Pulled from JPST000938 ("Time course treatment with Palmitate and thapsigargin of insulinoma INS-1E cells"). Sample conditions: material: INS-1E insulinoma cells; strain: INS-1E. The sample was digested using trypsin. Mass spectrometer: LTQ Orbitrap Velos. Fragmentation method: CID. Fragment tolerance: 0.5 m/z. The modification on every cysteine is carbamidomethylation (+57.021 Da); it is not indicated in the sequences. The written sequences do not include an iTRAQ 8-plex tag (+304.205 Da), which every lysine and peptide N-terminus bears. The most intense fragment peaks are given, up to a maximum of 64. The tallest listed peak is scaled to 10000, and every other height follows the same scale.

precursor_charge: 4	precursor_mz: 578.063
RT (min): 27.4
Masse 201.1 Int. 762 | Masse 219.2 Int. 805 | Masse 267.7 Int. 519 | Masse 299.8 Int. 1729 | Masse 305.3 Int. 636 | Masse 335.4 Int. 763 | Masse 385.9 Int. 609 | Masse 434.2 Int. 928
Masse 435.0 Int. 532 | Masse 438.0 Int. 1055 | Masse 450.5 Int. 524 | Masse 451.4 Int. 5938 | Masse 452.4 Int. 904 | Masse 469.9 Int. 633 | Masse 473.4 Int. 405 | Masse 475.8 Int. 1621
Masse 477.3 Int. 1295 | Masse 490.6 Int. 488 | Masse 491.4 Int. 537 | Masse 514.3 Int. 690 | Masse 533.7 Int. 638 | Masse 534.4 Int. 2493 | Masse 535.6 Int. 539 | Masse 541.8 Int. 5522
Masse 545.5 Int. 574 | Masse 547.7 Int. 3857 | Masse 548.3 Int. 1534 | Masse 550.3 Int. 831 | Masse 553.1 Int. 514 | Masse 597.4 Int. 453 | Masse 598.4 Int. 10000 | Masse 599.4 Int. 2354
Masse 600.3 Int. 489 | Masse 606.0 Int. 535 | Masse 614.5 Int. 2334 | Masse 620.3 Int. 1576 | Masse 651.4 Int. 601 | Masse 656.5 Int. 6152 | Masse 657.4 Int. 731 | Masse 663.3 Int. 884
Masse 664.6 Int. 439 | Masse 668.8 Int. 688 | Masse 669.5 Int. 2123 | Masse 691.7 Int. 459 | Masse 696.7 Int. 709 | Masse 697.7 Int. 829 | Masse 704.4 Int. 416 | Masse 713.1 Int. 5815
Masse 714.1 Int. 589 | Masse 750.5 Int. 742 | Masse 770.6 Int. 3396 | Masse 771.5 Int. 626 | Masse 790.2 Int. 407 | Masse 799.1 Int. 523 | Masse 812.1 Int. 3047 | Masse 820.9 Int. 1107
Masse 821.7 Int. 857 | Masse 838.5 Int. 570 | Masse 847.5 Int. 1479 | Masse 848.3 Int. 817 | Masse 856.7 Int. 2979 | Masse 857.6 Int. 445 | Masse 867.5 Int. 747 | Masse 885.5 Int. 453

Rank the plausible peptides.
GDASKEDIDTAM(ox)K
Posterior probability: 99%

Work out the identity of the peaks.
299.8 [y2++]; 451.4 [y1+]; 452.4 [y1+ 13C]; 477.3 [b2+]; 534.4 [b5++]; 548.3 [b3+]; 598.4 [y2+]; 599.4 [y2+ 13C]; 651.4 [y3-H2O+]; 656.5 [b7++]; 669.5 [y3+]; 713.1 [b8++]; 770.6 [b9++ or y4+]; 812.1 [b10-H2O++]; 820.9 [b10++]; 847.5 [b11-H2O++]; 856.7 [b11++]; 867.5 [y5-H2O+]; 885.5 [y5+]

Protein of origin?
Hydroxyacyl-coenzyme A dehydrogenase, mitochondrial (Hadh, Q9WVK7, Rattus norvegicus), residues 237 to 249; number of other genes with the same peptide: 1.

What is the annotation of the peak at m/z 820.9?
The m/z 820.9 peak is b10++, meaning the first 10 residues (GDASKEDIDT), charge 2+.

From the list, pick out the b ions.
b2, b3, b5, b7, b8, b10 and b11.